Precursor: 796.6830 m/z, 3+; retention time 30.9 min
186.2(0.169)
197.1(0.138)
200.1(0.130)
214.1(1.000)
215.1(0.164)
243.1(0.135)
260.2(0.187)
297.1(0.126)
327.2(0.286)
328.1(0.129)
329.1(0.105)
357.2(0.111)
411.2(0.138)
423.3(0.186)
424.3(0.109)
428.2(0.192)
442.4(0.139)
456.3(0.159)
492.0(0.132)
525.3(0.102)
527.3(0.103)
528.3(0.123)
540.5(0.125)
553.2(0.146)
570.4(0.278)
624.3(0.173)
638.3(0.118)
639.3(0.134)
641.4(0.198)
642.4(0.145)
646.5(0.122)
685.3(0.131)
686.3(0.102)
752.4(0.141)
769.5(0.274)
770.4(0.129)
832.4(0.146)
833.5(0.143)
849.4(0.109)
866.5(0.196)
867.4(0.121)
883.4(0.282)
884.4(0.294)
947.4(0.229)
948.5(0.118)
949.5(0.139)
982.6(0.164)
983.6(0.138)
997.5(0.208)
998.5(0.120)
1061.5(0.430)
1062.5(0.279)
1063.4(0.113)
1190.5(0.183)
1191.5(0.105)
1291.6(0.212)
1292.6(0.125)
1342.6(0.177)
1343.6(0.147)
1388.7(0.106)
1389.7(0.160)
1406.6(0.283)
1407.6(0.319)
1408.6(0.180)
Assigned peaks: a_2 186.2 | b_2-NH3 197.1 | b_2 214.1 | y_2 260.2 | b_3 327.2 | y_3 423.3 | b_4 456.3 | b_10-H2O++ 540.5 | b_5-NH3 or y_4-NH3 553.2 | y_4 or b_5 570.4 | b_6 641.4 | y_10++ 646.5 | y_5 685.3 | b_7-NH3 752.4 | b_7 769.5 | b_7 13C 770.4 | y_6 832.4 | b_8-NH3 866.5 | b_8-NH3 13C 867.4 | b_8 883.4 | y_7 947.4 | y_7 13C 948.5 | b_9 982.6 | y_8 1061.5 | y_8 13C 1062.5 | y_9 1190.5 | y_9 13C 1191.5 | y_10 1291.6 | y_10 13C 1292.6 | y_11 1406.6
Match: VNIENAQNVDTENDM[+15.9949]DM[+15.9949]YLK
Match confidence: almost certain, 99%
Other candidates: none found
PTMs: oxidation on M15 and oxidation on M17
Precursor mass error: +0.6 ppm
Cleavages seen: 15 of 19
Order not fixed by the main ion series: V1-N2, N5-A6, D16-M17, L19-K20

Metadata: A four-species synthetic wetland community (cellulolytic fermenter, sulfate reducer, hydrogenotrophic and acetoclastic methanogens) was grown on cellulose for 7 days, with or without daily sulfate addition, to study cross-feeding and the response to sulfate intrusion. The digestion used trypsin. Acquisition details: instrument LTQ Orbitrap Elite, fragmentation HCD. The fragment scans are low resolution (about ±0.5 m/z).